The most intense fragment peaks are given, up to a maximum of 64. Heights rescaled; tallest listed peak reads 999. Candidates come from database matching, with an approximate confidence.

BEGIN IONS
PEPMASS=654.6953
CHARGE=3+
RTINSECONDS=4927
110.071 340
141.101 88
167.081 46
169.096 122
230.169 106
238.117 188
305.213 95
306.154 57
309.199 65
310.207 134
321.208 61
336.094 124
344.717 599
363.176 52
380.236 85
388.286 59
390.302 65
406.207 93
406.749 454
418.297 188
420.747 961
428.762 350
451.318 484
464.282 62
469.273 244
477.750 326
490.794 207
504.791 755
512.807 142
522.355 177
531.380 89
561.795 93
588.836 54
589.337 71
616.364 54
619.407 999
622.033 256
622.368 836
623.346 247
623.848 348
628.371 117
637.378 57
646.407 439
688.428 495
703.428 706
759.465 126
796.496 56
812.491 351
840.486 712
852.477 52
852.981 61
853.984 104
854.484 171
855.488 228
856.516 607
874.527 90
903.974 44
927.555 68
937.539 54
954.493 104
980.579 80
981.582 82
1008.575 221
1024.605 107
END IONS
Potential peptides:
1. [TMTpro]-LLDGHPAPAS[Phospho]PAK[TMTpro] - 0.99
Precursor mass error: +0.4 ppm
Peak labels: 451.32 -> y1 | 522.36 -> y2 | 619.41 -> y3 | 310.21 -> y3²⁺ | 954.49 -> y6 | 477.75 -> y6²⁺ | 561.80 -> y8²⁺ | 418.30 -> b1 | 531.38 -> b2 | 646.41 -> b3 | 703.43 -> b4 | 840.49 -> b5 | 420.75 -> b5²⁺ | 937.54 -> b6 | 469.27 -> b6²⁺ | 1008.58 -> b7 | 504.79 -> b7²⁺ | 588.84 -> b9²⁺ | 688.43 -> y4-H3PO4 | 344.72 -> y4-H3PO4²⁺ | 759.47 -> y5-H3PO4 | 380.24 -> y5-H3PO4²⁺ | 856.52 -> y6-H3PO4 | 428.76 -> y6-H3PO4²⁺ | 927.56 -> y7-H3PO4 | 464.28 -> y7-H3PO4²⁺ | 1024.61 -> y8-H3PO4 | 512.81 -> y8-H3PO4²⁺ | 623.35 -> b10-H3PO4²⁺ | 390.30 -> a1 | 812.49 -> a5 | 980.58 -> a7 | 622.03 -> parent-H3PO4³⁺ | 141.10 -> int. PA-CO | 169.10 -> int. PA | 306.15 -> int. HPA | 336.09 -> int. PAS[Phospho] | 363.18 -> int. GHPA | 110.07 -> imm. H | 305.21 -> intact tag | 589.34 -> b9²⁺ iso1 | 623.85 -> b10-H3PO4²⁺ iso1 | 981.58 -> a7 iso1

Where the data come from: The sample: fraction: 6. The sample was digested using trypsin. MS2 fragmentation method: HCD.